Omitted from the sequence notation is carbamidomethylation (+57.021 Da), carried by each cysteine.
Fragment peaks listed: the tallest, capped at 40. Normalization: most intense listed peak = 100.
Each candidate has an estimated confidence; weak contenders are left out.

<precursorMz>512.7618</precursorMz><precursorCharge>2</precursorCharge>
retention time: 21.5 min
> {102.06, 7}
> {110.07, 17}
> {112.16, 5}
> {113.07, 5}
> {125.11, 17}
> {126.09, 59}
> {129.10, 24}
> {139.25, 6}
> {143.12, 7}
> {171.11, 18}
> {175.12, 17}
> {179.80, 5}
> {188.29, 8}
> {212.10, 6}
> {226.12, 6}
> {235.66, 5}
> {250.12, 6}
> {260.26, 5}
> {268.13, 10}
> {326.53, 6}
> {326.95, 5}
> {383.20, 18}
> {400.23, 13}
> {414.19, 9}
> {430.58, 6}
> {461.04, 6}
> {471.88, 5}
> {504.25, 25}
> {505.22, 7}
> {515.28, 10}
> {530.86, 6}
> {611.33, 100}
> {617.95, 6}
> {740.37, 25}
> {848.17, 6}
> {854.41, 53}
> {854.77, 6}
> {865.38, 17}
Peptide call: (ac)-KNEPNPQR
Estimated confidence: very high
Modified residues: acetylation on the N-terminus
Monoisotopic mass: 1023.5098 Da
Explained intensity: 56%
Source protein: Beta-1,4-galactosyltransferase 1 (B4GALT1, P15291)
Peak assignments: 611.33 -> y5 | 854.41 -> y7 | 504.25 -> precursor-17^2 | 740.37 -> y6 | 383.20 -> y3-17 | 171.11 -> b1 | 175.12 -> y1 | 400.23 -> y3 | 268.13 -> b2-17 | 414.19 -> b3 | 102.06 -> imm E | 143.12 -> a1 | 212.10 -> internal PN | 226.12 -> internal PQ

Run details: Sample origin: Homo sapiens. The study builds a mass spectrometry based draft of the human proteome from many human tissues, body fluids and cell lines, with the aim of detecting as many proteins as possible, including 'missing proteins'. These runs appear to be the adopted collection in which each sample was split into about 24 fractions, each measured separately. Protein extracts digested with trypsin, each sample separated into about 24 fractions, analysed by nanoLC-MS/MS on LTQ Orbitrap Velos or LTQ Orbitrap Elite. Proteolytic enzyme: trypsin. How were the ions fragmented? By HCD.